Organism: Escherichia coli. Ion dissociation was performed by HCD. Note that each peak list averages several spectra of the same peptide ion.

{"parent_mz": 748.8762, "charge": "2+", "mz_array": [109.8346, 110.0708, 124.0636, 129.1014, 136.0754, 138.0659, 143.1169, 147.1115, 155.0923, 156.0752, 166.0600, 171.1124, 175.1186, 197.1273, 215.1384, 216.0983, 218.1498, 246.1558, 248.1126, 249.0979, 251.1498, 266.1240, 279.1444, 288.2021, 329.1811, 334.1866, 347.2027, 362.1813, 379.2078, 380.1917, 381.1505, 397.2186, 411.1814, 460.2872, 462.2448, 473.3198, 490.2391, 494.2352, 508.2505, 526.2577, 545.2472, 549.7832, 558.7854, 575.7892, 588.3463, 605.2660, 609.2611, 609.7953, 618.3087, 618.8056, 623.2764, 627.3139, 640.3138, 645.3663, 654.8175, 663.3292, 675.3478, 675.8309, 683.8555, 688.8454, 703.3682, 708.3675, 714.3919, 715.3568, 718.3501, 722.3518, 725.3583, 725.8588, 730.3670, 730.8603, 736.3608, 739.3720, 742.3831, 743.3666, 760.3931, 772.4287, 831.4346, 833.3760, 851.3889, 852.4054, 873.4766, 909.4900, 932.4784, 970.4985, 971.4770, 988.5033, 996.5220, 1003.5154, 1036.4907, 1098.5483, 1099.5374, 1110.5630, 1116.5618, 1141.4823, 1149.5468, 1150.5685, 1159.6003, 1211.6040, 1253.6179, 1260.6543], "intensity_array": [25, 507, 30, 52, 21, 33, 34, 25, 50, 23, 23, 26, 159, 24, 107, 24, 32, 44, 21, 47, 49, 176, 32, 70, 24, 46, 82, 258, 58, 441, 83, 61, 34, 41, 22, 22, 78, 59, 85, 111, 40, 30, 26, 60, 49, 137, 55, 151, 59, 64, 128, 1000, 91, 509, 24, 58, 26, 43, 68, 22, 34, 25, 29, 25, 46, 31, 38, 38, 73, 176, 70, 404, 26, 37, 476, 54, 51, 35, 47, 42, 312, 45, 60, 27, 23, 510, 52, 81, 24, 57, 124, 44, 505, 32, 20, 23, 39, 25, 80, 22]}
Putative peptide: GLN(+0.98)TNSHNQLEIR (probable)
Calculated monoisotopic mass: 1495.7379 Da | Matched intensity: 11% | Cleavages seen: 8 of 12 | From protein: Serine endoprotease DegS (degS, P0AEE3) | Location: 65-77 | Taxon: Escherichia coli | Order not shown by the fragments: G1-L2, N8-E11
Peak annotations: [(110.0708, "Imm-H"), (143.1169, "a2"), (171.1124, "b2"), (175.1186, "y1"), (288.2021, "y2"), (411.1814, "b8-H2O++"), (654.8175, "y11-H2O++"), (772.4287, "y6"), (909.4900, "y7"), (996.5220, "y8"), (1110.5630, "y9"), (1211.6040, "y10")]